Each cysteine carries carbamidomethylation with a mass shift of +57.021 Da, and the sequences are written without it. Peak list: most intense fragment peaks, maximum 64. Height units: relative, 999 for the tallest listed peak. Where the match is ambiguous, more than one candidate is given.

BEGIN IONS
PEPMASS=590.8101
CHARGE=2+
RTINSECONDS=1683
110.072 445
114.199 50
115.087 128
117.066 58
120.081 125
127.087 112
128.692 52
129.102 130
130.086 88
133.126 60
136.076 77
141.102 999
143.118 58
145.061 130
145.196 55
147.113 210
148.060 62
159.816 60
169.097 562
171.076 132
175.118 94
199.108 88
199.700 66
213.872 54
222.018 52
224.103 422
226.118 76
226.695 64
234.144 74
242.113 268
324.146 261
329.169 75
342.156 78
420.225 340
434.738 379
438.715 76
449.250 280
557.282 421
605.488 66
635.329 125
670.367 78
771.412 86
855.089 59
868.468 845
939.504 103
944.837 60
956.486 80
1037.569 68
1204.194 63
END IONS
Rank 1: GSPAPTIHWSK 99%
Modified residues: none | Chemical formula: C54H81N15O15 | Monoisotopic mass: 1179.6037 Da | Error: +1.7 ppm | Matched intensity: 76% | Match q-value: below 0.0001 | Source protein: Basement membrane-specific heparan sulfate proteoglycan core protein (HSPG2, P98160) | Location: 3237-3247 | Protein's organism: Homo sapiens | Measured neutral mass: 1179.606 Da | Order not fixed by the main ion series: G1-S2
Ion assignments: 110.072 -> imm(H); 117.066 -> a2; 129.102 -> y1-H2O; 130.086 -> y1-NH3; 141.102 -> internal PA-CO; 145.061 -> b2; 147.113 -> y1; 169.097 -> internal PA; 199.108 -> internal PT; 224.103 -> b3-H2O; 234.144 -> y2; 242.113 -> b3; 324.146 -> internal HW; 420.225 -> y3; 434.738 -> y7++; 449.250 -> internal PTIH; 557.282 -> y4; 635.329 -> internal PTIHW; 670.367 -> y5; 771.412 -> y6; 868.468 -> y7; 939.504 -> y8

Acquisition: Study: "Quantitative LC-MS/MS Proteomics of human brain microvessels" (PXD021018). Sample: Homo sapiens. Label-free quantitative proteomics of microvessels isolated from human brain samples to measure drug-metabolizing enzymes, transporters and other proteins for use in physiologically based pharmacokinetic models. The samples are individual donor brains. Conditions of this sample: material: brain microvessels; extract: tryptic peptides (FASP). Protein cleavage by trypsin. Acquired on Q Exactive HF with HCD.